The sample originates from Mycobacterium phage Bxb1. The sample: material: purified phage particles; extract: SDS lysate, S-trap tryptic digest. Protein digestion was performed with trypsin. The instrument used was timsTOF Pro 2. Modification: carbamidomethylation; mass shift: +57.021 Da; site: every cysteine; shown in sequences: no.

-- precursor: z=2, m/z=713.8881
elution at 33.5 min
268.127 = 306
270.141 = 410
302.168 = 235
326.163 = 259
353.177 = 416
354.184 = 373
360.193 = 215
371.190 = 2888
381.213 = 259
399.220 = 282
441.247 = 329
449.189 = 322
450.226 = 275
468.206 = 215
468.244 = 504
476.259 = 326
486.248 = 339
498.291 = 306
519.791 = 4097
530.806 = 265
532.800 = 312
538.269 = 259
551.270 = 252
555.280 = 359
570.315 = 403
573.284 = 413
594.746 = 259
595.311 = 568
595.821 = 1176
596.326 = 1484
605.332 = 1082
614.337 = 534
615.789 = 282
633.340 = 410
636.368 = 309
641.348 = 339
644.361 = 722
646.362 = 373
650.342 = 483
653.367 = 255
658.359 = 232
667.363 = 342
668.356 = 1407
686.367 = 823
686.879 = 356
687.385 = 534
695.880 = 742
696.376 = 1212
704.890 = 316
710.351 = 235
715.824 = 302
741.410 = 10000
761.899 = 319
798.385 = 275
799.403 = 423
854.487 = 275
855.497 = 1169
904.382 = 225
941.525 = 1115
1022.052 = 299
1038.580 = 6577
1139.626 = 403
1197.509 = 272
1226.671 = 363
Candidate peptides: {"SLSTPSLPPATLDK": "99%"}
Elemental formula: C63H107N15O22; Calculated monoisotopic mass: 1425.7715 Da; Error: -6.9 ppm; Protein: Minor tail protein (29, Q9B092); Protein positions: 372-385; Protein's organism: Mycobacterium phage; Neutral mass: 1425.762 Da
Interpreted peaks: 270.14 = b3-H2O+, 302.17 = internal LST, 371.19 = b4-H2O+, 399.22 = internal LSTP, 468.24 = b5-H2O+, 486.25 = b5+, 519.79 = y10++, 555.28 = b6-H2O+, 570.32 = y11++, 573.28 = b6+, 644.36 = y6+, 668.36 = b7-H2O+, 686.37 = b7+, 704.89 = precursor-H2O++, 741.41 = y7+, 854.49 = y8+, 941.53 = y9+, 1038.58 = y10+, 1139.63 = y11+